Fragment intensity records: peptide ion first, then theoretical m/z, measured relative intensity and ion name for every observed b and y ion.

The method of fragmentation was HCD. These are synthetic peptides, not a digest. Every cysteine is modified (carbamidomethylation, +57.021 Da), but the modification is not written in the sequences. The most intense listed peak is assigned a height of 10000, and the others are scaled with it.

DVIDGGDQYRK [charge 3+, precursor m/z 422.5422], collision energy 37
    147.113 / 2415 y1+
    215.103 / 4480 b2+
    297.672 / 1222 y4++
    303.214 / 2120 y2+
    355.185 / 1472 y5++
    383.696 / 2257 y6++
    412.206 / 6289 y7++
    466.277 / 3301 y3+
    469.720 / 3752 y8++
    526.262 / 217 y9++
    594.336 / 8970 y4+
    709.363 / 2358 y5+
    766.384 / 2966 y6+
    823.406 / 10000 y7+
    938.433 / 9702 y8+

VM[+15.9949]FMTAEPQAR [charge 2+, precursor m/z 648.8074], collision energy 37
    175.119 / 2805 y1+
    246.156 / 535 y2+
    247.111 / 6025 b2+
    394.180 / 2274 b3+
    471.267 / 10000 y4+
    600.310 / 1025 y5+
    671.347 / 3152 y6+
    772.395 / 7397 y7+
    903.435 / 4668 y8+
    1050.504 / 8931 y9+

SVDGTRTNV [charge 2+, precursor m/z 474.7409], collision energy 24
    118.086 / 94 y1+
    187.108 / 3323 b2+
    232.129 / 63 y2+
    302.135 / 626 b3+
    333.177 / 67 y3+
    359.156 / 42 b4+
    381.691 / 202 y7++
    416.201 / 129 b8++
    431.225 / 162 y8++
    460.204 / 33 b5+
    489.278 / 220 y4+
    590.326 / 261 y5+
    616.305 / 133 b6+
    647.347 / 1621 y6+
    717.353 / 176 b7+
    762.374 / 10000 y7+
    831.396 / 224 b8+
    861.442 / 45 y8+

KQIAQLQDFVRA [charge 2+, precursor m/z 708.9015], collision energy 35
    246.156 / 1419 y2+
    257.161 / 3302 b2+
    345.224 / 1021 y3+
    368.193 / 476 y6++
    370.245 / 3397 b3+
    441.282 / 1255 b4+
    492.293 / 6661 y4+
    536.793 / 1083 b9++
    569.341 / 736 b5+
    607.320 / 3658 y5+
    682.425 / 604 b6+
    735.378 / 4406 y6+
    810.483 / 151 b7+
    848.462 / 5043 y7+
    925.510 / 496 b8+
    976.521 / 4982 y8+
    1047.558 / 10000 y9+
    1072.579 / 236 b9+
    1160.642 / 9077 y10+
    1171.647 / 192 b10+
    1288.701 / 2423 y11+

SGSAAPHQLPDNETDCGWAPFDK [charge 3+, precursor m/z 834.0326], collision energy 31
    145.061 / 767 b2+
    147.113 / 677 y1+
    232.093 / 930 b3+
    262.140 / 2313 y2+
    303.130 / 558 b4+
    374.167 / 654 b5+
    409.208 / 1254 y3+
    506.261 / 10000 y4+
    577.298 / 3606 y5+
    588.276 / 291 b12++
    608.279 / 372 b7+
    652.797 / 366 b13++
    736.337 / 1626 b8+
    763.377 / 499 y6+
    820.399 / 1820 y7+
    849.421 / 3193 b9+
    980.429 / 1368 y8+
    1015.439 / 393 y17++
    1061.501 / 481 b11+
    1063.965 / 253 y18++
    1095.456 / 1389 y9+
    1175.544 / 301 b12+
    1196.504 / 1437 y10+

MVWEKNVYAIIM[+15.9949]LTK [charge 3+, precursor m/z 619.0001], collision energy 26
    147.113 / 2074 y1+
    231.116 / 2744 b2+
    248.160 / 487 y2+
    361.245 / 415 y3+
    367.728 / 1324 y6++
    444.226 / 685 b7++
    508.280 / 1281 y4+
    525.758 / 544 b8++
    561.276 / 508 b9++
    621.364 / 4900 y5+
    674.333 / 620 b5+
    719.902 / 1586 y12++
    734.448 / 3838 y6+
    788.376 / 776 b6+
    805.485 / 6016 y7+
    812.942 / 10000 y13++
    862.476 / 1912 y14++
    887.444 / 3464 b7+
    968.549 / 1677 y8+
    1121.545 / 1339 b9+

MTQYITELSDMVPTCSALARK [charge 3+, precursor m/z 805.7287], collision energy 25
    147.113 / 117 y1+
    233.095 / 1113 b2+
    303.214 / 71 y2+
    361.154 / 2009 b3+
    374.251 / 237 y3+
    487.335 / 103 y4+
    502.271 / 3311 y9++
    524.217 / 2345 b4+
    551.805 / 295 y10++
    558.372 / 171 y5+
    617.326 / 463 y11++
    637.301 / 1048 b5+
    645.404 / 184 y6+
    674.839 / 533 y12++
    718.355 / 1849 y13++
    738.349 / 355 b6+
    774.897 / 2761 y14++
    805.435 / 1649 y7+
    839.419 / 2484 y15++
    867.392 / 335 b7+
    889.942 / 10000 y16++
    906.483 / 367 y8+
    946.484 / 6226 y17++
    980.476 / 234 b8+
    1003.535 / 8188 y9+
    1028.016 / 6494 y18++
    1067.508 / 103 b9+
    1092.045 / 2659 y19++
    1102.604 / 864 y10+
    1142.569 / 1063 y20++
    1182.535 / 410 b10+
    1233.644 / 509 y11+
    1313.575 / 150 b11+
    1348.671 / 414 y12+
    1435.703 / 511 y13+
    1548.787 / 188 y14+

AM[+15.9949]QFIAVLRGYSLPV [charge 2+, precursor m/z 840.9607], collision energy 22
    215.139 / 10000 y2+
    219.080 / 302 b2+
    328.223 / 699 y3+
    347.138 / 399 b3+
    415.255 / 274 y4+
    494.207 / 715 b4+
    578.318 / 81 y5+
    607.291 / 761 b5+
    633.837 / 186 b11++
    635.340 / 177 y6+
    677.353 / 963 b12++
    678.328 / 417 b6+
    731.924 / 232 y13++
    733.895 / 1366 b13++
    777.396 / 465 b7+
    782.421 / 432 b14++
    791.441 / 591 y7+
    805.442 / 52 y14++
    890.480 / 249 b8+
    904.525 / 741 y8+
    1003.594 / 547 y9+
    1046.582 / 479 b9+
    1074.631 / 1301 y10+
    1103.603 / 86 b10+
    1187.715 / 560 y11+
    1266.666 / 580 b11+
    1334.783 / 235 y12+
    1353.698 / 518 b12+
    1462.842 / 205 y13+
    1466.782 / 4172 b13+

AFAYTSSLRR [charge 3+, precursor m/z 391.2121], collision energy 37
    166.114 / 62 y2++
    175.119 / 10000 y1+
    219.113 / 4512 b2+
    222.656 / 180 y3++
    266.172 / 522 y4++
    290.150 / 411 b3+
    309.688 / 1265 y5++
    331.220 / 361 y2+
    360.212 / 3723 y6++
    441.743 / 5420 y7++
    444.304 / 145 y3+
    477.262 / 6992 y8++
    531.336 / 557 y4+
    550.796 / 617 y9++
    618.368 / 1560 y5+
    719.416 / 1687 y6+
    882.479 / 205 y7+

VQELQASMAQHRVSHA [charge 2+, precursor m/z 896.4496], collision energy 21
    227.114 / 1857 y2+
    228.134 / 982 b2+
    314.146 / 1943 y3+
    357.177 / 1646 b3+
    413.214 / 1611 y4+
    470.261 / 1339 b4+
    569.315 / 2107 y5+
    598.320 / 1119 b5+
    661.823 / 1560 y12++
    669.357 / 793 b6+
    706.374 / 3525 y6+
    718.365 / 1343 y13++
    739.880 / 1012 b13++
    782.886 / 3635 y14++
    783.396 / 2461 b14++
    834.433 / 2073 y7+
    846.915 / 859 y15++
    851.926 / 10000 b15++
    905.470 / 2360 y8+
    958.466 / 1324 b9+
    1036.510 / 1450 y9+
    1123.542 / 3450 y10+
    1194.580 / 3193 y11+
    1223.584 / 1707 b11+
    1322.638 / 2327 y12+
    1379.685 / 757 b12+
    1478.753 / 2115 b13+
    1564.765 / 1197 y14+
    1565.785 / 1134 b14+

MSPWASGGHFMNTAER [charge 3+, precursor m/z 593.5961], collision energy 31
    175.119 / 1196 y1+
    219.080 / 1166 b2+
    304.162 / 238 y2+
    375.199 / 360 y3+
    434.703 / 80 y7++
    476.246 / 620 y4+
    503.232 / 1198 y8++
    531.743 / 472 y9++
    560.254 / 1335 y10++
    590.289 / 2061 y5+
    595.250 / 349 b11++
    603.770 / 4360 y11++
    639.288 / 10000 y12++
    721.330 / 3245 y6+
    732.328 / 6372 y13++
    780.854 / 2927 y14++
    824.370 / 738 y15++
    868.398 / 3174 y7+
    1005.457 / 515 y8+
    1062.479 / 371 y9+
    1119.500 / 731 y10+
    1189.492 / 68 b11+
    1206.532 / 1283 y11+
    1277.569 / 1243 y12+
    1463.648 / 175 y13+

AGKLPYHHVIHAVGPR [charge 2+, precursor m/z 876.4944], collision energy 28
    257.161 / 697 b3+
    272.172 / 171 y2+
    329.193 / 632 y3+
    370.245 / 2683 b4+
    428.262 / 340 y4+
    467.298 / 272 b5+
    493.288 / 181 y9++
    499.299 / 499 y5+
    561.818 / 954 y10++
    630.361 / 387 b6+
    636.358 / 1172 y6+
    643.349 / 187 y11++
    691.876 / 10000 y12++
    748.418 / 2330 y13++
    749.442 / 1365 y7+
    767.420 / 1548 b7+
    812.465 / 581 y14++
    840.976 / 260 y15++
    848.510 / 1641 y8+
    904.479 / 579 b8+
    985.569 / 3225 y9+
    1003.547 / 660 b9+
    1116.631 / 512 b10+
    1122.628 / 1663 y10+
    1253.690 / 229 b11+
    1285.691 / 430 y11+
    1324.727 / 180 b12+
    1382.744 / 3606 y12+
    1423.796 / 186 b13+

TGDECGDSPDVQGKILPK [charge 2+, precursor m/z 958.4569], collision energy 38
    147.113 / 2798 y1+
    159.076 / 1741 b2+
    244.166 / 10000 y2+
    274.103 / 5601 b3+
    357.250 / 1960 y3+
    403.146 / 1952 b4+
    470.334 / 446 y4+
    563.177 / 436 b5+
    598.429 / 580 y5+
    655.450 / 1120 y6+
    735.225 / 836 b7+
    783.509 / 408 y7+
    822.257 / 466 b8+
    882.577 / 621 y8+
    1034.337 / 385 b10+
    1094.657 / 1281 y10+
    1181.689 / 579 y11+
    1353.737 / 398 y13+